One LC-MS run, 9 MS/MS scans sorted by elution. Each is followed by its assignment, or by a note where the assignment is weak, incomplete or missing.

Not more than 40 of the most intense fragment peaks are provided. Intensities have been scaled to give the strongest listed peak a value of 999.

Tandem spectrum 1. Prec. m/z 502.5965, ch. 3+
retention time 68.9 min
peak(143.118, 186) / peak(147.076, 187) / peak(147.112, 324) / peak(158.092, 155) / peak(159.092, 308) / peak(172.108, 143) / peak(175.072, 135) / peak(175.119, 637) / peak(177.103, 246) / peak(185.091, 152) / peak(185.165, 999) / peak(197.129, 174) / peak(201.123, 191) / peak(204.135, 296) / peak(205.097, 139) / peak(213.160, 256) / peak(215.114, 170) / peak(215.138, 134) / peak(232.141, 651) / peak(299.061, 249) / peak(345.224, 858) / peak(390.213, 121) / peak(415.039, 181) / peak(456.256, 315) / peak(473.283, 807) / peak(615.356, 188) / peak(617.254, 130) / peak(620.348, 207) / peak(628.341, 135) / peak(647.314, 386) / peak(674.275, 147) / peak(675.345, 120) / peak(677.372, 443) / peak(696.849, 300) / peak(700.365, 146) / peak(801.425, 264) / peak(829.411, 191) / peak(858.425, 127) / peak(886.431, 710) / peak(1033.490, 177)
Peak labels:
| m/z | ion |
|---|---|
| 175.119 | y1 |
| 232.141 | y2 |
| 345.224 | y3 |
| 473.283 | y4 |
| 620.348 | y5 |
| 677.372 | y6 |
| 647.314 | y11²⁺ |
| 696.849 | y12²⁺ |
| 213.160 | b2 |
| 700.365 | b6 |
| 829.411 | b7 |
| 886.431 | b8 |
| 1033.490 | b9 |
| 158.092 | y1-NH3 |
| 215.114 | y2-NH3 |
| 456.256 | y4-NH3 |
| 185.165 | a2 |
| 177.103 | int. GF-CO |
| 205.097 | int. GF |
Peptide: LVDRDTEGFQIGR
Assignment confidence: secure, 99%
Other candidates: nothing close

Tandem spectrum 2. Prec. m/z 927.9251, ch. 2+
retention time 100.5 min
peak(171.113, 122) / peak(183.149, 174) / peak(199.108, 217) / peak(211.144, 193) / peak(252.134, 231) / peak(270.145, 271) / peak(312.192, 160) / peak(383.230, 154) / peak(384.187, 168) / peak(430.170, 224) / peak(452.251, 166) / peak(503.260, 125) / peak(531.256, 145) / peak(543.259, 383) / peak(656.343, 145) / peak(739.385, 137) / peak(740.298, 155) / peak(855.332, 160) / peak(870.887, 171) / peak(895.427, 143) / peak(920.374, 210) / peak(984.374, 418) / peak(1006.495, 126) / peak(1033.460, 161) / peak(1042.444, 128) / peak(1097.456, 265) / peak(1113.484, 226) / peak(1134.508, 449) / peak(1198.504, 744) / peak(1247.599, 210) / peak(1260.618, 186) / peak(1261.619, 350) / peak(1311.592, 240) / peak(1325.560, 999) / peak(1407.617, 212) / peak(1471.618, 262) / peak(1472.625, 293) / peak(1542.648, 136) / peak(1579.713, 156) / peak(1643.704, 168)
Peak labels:
| m/z | ion |
|---|---|
| 740.298 | y6 |
| 855.332 | y7 |
| 984.374 | y8 |
| 1097.456 | y9 |
| 1198.504 | y10 |
| 1311.592 | y11 |
| 1471.618 | y12 |
| 1542.648 | y13 |
| 1643.704 | y14 |
| 870.887 | y15²⁺ |
| 211.144 | b2 |
| 312.192 | b3 |
| 383.230 | b4 |
| 543.259 | b5 |
| 656.343 | b6 |
| 920.374 | y8-CH4SO |
| 1033.460 | y9-CH4SO |
| 1134.508 | y10-CH4SO |
| 1247.599 | y11-CH4SO |
| 1407.617 | y12-CH4SO |
| 1579.713 | y14-CH4SO |
| 739.385 | b7-H2O |
| 183.149 | a2 |
| 895.427 | prec-CH4SO²⁺ |
| 171.113 | int. PT-CO |
| 199.108 | int. PT |
| 252.134 | int. PTA-H2O |
| 270.145 | int. PTA |
| 1472.625 | y12 M+1 |
Peptide: IPTAC[Carbamidomethyl]ITIEDAEMM[Oxidation]SR via the M+1 peak
Assignment confidence: uncertain, 50%
Other candidates: IPTAC[Carbamidomethyl]ITIEDAEM[Oxidation]MSR via the M+1 peak - uncertain, 45%
Localization is not certain.

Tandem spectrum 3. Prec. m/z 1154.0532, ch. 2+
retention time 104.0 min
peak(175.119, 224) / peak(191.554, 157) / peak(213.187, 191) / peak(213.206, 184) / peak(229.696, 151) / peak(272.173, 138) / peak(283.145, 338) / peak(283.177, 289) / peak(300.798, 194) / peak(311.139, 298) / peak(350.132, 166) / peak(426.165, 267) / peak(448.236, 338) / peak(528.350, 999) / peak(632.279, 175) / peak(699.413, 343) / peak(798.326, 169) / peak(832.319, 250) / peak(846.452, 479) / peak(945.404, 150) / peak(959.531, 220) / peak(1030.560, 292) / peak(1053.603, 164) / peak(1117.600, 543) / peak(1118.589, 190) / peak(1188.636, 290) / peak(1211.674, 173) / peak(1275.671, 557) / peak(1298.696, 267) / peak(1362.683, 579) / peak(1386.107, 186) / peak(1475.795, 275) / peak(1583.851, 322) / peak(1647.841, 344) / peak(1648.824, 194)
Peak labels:
| m/z | ion |
|---|---|
| 528.350 | y4 |
| 699.413 | y6 |
| 846.452 | y7 |
| 959.531 | y8 |
| 1030.560 | y9 |
| 1117.600 | y10 |
| 1188.636 | y11 |
| 1275.671 | y12 |
| 1362.683 | y13 |
| 1475.795 | y14 |
| 1647.841 | y16 |
| 311.139 | b2 |
| 426.165 | b3 |
| 832.319 | b7 |
| 945.404 | b8 |
| 1053.603 | y10-CH4SO |
| 1211.674 | y12-CH4SO |
| 283.145 | a2 |
| 283.177 | int. PK[Carbamidomethyl] |
| 350.132 | int. FDS |
Peptide: YFDSFGDLSSASAIM[Oxidation]GNPK[Carbamidomethyl]VK
Assignment confidence: favoured, 70%
Other candidates: nothing close

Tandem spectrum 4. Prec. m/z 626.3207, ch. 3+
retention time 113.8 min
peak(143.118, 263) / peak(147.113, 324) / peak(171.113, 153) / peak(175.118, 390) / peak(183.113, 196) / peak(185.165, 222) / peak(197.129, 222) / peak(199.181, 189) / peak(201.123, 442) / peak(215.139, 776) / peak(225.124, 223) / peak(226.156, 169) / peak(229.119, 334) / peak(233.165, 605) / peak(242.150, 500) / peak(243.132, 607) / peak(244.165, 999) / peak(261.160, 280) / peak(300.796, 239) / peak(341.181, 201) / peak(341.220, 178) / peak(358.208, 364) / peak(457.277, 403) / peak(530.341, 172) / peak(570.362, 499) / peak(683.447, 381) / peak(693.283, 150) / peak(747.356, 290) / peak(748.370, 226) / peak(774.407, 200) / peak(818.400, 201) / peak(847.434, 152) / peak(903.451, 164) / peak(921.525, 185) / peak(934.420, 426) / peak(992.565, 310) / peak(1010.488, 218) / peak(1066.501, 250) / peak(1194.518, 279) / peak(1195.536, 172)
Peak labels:
| m/z | ion |
|---|---|
| 147.113 | y1 |
| 244.165 | y2 |
| 358.208 | y3 |
| 457.277 | y4 |
| 570.362 | y5 |
| 683.447 | y6 |
| 818.400 | y14²⁺ |
| 242.150 | b2 |
| 934.420 | b8 |
| 1194.518 | b10 |
| 226.156 | y2-H2O |
| 341.181 | y3-NH3 |
| 225.124 | b2-NH3 |
Peptide: LQEQNAIDMEIIVNPK + a sodium ion in place of a proton (+21.982 Da) (site open)
Assignment confidence: probable, 90%
Other candidates: nothing close

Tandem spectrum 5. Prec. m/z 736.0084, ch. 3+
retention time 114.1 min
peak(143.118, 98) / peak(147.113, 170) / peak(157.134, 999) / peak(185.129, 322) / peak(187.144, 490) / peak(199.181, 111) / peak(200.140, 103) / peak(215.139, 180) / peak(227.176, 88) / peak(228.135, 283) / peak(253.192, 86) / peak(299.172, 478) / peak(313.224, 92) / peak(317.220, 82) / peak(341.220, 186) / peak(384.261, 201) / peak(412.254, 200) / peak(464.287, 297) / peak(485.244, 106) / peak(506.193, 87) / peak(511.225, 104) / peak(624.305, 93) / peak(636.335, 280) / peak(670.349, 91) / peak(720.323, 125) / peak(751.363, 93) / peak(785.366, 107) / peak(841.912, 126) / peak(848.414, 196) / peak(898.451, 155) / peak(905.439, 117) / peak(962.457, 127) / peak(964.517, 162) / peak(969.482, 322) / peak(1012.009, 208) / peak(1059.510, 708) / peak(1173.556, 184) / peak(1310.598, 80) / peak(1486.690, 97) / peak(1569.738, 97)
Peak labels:
| m/z | ion |
|---|---|
| 147.113 | y1 |
| 670.349 | y6 |
| 969.482 | y9 |
| 485.244 | y9²⁺ |
| 1486.690 | y14 |
| 215.139 | b2 |
| 720.323 | b6 |
| 187.144 | a2 |
Peptide: TLAC[Carbamidomethyl]HHPGDFTPAMHASLDK
Assignment confidence: probable, 85%
Other candidates: nothing close

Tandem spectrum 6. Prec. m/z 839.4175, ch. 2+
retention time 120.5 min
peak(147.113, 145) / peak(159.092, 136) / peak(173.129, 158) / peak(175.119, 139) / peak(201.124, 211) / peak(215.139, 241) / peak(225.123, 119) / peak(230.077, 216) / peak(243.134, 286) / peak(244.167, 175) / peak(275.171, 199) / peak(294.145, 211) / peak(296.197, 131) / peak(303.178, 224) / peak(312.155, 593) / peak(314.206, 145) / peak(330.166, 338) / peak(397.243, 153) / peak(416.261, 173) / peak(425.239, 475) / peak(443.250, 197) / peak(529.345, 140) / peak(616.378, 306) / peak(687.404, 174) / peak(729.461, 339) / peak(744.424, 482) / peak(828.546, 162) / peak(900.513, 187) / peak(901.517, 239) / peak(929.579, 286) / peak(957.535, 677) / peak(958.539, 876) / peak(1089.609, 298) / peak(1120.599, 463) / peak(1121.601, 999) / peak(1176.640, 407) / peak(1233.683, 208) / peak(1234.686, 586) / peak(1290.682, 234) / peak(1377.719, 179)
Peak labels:
| m/z | ion |
|---|---|
| 175.119 | y1 |
| 303.178 | y3 |
| 416.261 | y4 |
| 529.345 | y5 |
| 616.378 | y6 |
| 729.461 | y7 |
| 929.579 | y9 |
| 1089.609 | y10 |
| 1176.640 | y11 |
| 1290.682 | y12 |
| 1377.719 | y13 |
| 230.077 | b3 |
| 296.197 | int. TVL-H2O |
| 314.206 | int. TVL |
Peptide: GGN[Deamidated]ASNSC[Carbamidomethyl]TVLSLLGAR
Assignment confidence: probable, 95%
Other candidates: nothing close

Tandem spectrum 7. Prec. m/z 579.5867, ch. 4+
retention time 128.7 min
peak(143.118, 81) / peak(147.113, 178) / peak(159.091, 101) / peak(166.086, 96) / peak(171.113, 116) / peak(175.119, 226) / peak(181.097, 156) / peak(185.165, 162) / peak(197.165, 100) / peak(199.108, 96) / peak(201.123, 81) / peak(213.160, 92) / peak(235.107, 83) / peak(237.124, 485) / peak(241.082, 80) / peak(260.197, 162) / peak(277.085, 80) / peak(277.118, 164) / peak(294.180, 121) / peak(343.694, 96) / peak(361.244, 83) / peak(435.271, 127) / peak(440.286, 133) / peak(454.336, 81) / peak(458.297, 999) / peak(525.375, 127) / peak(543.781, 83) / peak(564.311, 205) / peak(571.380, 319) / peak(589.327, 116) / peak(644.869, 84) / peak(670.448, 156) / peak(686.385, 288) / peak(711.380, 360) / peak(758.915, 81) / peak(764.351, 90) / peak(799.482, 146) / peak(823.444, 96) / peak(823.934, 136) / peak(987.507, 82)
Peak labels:
| m/z | ion |
|---|---|
| 147.113 | y1 |
| 260.197 | y2 |
| 361.244 | y3 |
| 458.297 | y4 |
| 571.380 | y5 |
| 670.448 | y6 |
| 454.336 | b4 |
| 525.375 | b5 |
| 644.869 | b12²⁺ |
| 758.915 | b14²⁺ |
| 823.444 | b15²⁺ |
| 440.286 | y4-H2O |
| 143.118 | int. AV-CO |
| 171.113 | int. AV |
| 181.097 | int. PT-H2O |
| 185.165 | int. VL-CO |
| 199.108 | int. PT |
| 213.160 | int. VL |
Peptide: KVLLASPELHEAVEEVLPTLK
Assignment confidence: secure, 99%
Other candidates: nothing close

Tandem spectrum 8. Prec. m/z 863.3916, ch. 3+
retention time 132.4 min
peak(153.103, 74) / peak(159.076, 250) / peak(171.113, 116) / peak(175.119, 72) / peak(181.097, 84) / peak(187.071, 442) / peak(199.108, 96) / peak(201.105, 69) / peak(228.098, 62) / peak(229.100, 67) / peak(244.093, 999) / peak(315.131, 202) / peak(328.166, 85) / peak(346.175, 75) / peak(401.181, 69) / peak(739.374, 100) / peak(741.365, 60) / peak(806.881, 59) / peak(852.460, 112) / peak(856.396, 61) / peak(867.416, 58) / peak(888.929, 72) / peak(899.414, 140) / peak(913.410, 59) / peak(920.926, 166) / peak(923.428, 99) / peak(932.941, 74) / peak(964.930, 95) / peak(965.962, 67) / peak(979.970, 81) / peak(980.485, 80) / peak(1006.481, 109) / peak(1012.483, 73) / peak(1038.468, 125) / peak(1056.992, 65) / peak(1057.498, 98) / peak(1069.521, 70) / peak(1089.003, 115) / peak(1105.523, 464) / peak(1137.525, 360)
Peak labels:
| m/z | ion |
|---|---|
| 175.119 | y1 |
| 899.414 | y14²⁺ |
| 964.930 | y15²⁺ |
| 1038.468 | y16²⁺ |
| 1089.003 | y17²⁺ |
| 1137.525 | y18²⁺ |
| 187.071 | b2 |
| 244.093 | b3 |
| 315.131 | b4 |
| 867.416 | y14-CH4SO²⁺ |
| 932.941 | y15-CH4SO²⁺ |
| 1056.992 | y17-CH4SO²⁺ |
| 1105.523 | y18-CH4SO²⁺ |
| 159.076 | a2 |
| 171.113 | int. PT-CO |
| 181.097 | int. PT-H2O |
| 199.108 | int. PT |
| 328.166 | int. PTF-H2O |
| 346.175 | int. PTF |
| 1057.498 | y17-CH4SO²⁺ M+1 |
Peptide: DAGAPTFMYEFEYRPSFVSAM[Oxidation]R
Assignment confidence: favoured, 80%
Other candidates: DAGAPTFMYEFEYRP[Oxidation]SFVSAMR - outside chance, 5%
Localization is not certain.

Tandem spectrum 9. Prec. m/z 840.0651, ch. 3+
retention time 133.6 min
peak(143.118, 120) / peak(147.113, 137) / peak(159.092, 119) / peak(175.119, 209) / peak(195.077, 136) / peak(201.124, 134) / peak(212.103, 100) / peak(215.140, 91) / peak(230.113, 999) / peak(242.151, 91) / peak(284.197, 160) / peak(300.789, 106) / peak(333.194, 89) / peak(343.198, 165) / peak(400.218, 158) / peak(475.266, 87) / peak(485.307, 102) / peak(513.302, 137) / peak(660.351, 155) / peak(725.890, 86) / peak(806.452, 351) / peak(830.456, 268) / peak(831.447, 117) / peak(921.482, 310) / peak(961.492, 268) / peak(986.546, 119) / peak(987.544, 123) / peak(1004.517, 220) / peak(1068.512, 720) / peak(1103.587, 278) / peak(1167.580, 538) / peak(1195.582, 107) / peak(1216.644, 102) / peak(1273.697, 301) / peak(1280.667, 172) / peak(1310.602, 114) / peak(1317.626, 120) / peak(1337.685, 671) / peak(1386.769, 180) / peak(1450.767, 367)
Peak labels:
| m/z | ion |
|---|---|
| 147.113 | y1 |
| 333.194 | y2 |
| 475.266 | y4 |
| 660.351 | y6 |
| 830.456 | y8 |
| 961.492 | y9 |
| 1195.582 | y11 |
| 1310.602 | y12 |
| 159.092 | immonium W |
Peptide: HQHVFDETTLN[Deamidated]SFMGLGQAAWK
Assignment confidence: favoured, 80%
Other candidates: HQ[Deamidated]HVFDETTLNSFMGLGQAAWK - outside chance, 5%
Localization is not certain.

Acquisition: The sample comes from Rattus norvegicus. Sample conditions: strain: Sprague-Dawley; material: liver; treatment: disulfiram; dose: 100 mg/kg body weight; medium: standard diet; time: 12 weeks. The peptides come from proteins digested with trypsin. Acquisition: HCD on Q Exactive.